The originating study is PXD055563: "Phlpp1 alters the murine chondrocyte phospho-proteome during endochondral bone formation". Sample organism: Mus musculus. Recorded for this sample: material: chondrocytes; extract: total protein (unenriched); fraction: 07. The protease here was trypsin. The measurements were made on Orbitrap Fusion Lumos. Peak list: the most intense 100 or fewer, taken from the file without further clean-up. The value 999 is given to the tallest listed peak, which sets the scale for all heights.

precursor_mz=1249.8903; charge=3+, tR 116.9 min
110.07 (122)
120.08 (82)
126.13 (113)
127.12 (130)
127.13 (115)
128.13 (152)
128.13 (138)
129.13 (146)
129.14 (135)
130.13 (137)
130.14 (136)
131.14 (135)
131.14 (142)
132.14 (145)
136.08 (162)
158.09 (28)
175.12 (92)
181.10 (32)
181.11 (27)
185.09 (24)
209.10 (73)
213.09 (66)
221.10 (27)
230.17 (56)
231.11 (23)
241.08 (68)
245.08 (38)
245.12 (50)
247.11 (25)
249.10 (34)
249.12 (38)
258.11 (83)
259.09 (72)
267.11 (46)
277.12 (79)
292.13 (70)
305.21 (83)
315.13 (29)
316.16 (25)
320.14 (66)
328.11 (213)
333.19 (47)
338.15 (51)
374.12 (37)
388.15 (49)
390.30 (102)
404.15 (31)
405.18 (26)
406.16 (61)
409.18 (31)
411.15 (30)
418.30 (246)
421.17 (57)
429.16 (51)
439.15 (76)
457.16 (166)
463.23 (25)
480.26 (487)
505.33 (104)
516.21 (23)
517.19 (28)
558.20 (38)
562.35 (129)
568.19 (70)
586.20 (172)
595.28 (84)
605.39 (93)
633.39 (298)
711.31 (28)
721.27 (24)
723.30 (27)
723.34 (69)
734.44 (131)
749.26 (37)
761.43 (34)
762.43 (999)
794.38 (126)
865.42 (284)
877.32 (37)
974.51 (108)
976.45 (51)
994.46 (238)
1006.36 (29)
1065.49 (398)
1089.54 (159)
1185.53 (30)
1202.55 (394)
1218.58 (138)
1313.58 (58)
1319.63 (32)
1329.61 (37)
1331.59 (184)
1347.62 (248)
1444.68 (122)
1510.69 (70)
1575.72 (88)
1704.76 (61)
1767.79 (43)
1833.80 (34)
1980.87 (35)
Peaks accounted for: 110.07: H immonium; 120.08: F immonium; 126.13: reporter; 127.12: reporter; 127.13: reporter; 128.13: reporter; 128.13: reporter; 129.13: reporter; 129.14: reporter; 130.13: reporter; 130.14: reporter; 131.14: reporter; 131.14: reporter; 132.14: reporter; 136.08: Y immonium; 158.09: y1-NH3; 175.12: y1; 181.11: internal HA-CO; 185.09: internal PD-CO; 209.10: internal HA; 213.09: internal PD; 241.08: internal EE-H2O; 245.08: internal DE; 245.12: y2-NH3; 249.10: internal EH-H2O; 249.12: internal EF-CO; 258.11: internal QE; 259.09: internal EE; 267.11: internal EH; 277.12: internal EF; 292.13: internal YQ; 305.21: tag ion; 315.13: internal AQD; 316.16: y3-NH3; 320.14: internal EHA-H2O; 328.11: internal PDD; 333.19: y3; 338.15: internal EHA; 374.12: internal DEE; 388.15: internal EFE-H2O; 390.30: a1; 405.18: internal QEF; 406.16: internal EFE; 409.18: internal HAEA; 418.30: b1; 421.17: internal EYQ; 457.16: internal EPDD; 463.23: y4-NH3; 480.26: y4; 505.33: b2; 562.35: b3; 586.20: internal PDDEE; 595.28: y5; 605.39: a4; 633.39: b4; 723.34: y6; 734.44: a5; 749.26: internal PDDEEY; 762.43: b5; 794.38: y7; 865.42: y8; 974.51: b7; 976.45: y9-H2O; 994.46: y9; 1065.49: y10; 1089.54: b8; 1185.53: y11-NH3; 1202.55: y11; 1218.58: b9; 1313.58: y12-H2O; 1319.63: a10; 1329.61: b10-H2O; 1331.59: y12; 1347.62: b10; 1444.68: y13; 1510.69: b11; 1575.72: y14; 1704.76: y15; 1767.79: b13; 1833.80: y16; 1980.87: y17
Shortlist:
  [+304.2071]-LSGAEPDDEEYQEFEEMLEHAEAAQDFASR 0.99
PTMs: a TMTpro tag on the N-terminus
Precursor error: -0.0 ppm
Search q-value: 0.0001
Species: Mus musculus